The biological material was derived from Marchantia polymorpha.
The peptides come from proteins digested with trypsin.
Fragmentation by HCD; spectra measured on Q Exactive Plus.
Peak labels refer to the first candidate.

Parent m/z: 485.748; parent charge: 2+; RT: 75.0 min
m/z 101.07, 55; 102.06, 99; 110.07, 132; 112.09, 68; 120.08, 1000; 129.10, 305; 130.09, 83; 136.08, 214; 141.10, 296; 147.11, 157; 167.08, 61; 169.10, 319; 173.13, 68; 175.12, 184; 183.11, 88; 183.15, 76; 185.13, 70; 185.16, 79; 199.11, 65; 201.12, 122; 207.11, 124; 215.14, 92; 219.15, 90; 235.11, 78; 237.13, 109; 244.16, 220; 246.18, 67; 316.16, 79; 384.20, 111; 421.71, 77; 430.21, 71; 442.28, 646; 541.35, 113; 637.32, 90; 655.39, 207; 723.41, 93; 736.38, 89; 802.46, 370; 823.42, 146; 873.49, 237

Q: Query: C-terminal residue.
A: K, lysine.

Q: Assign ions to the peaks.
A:
147.11	y1+ +K
246.18	y2+ +V
637.32	y5+ +FDE
736.38	y6+ +V
823.42	y7+ +S
235.11	b2+ +FS
129.10	y1-H2O+
130.09	y1-NH3+
316.16	b3-H2O+
207.11	a2+
102.06	Imm-E
120.08	Imm-F

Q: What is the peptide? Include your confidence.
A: FSVFDEVK [0.99]

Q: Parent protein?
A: Radical SAM core domain-containing protein (AXG93_4875s1500, A0A176WMR3), residues 6 to 13.

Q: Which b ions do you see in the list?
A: b2.

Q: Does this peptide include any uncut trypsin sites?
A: No site was missed.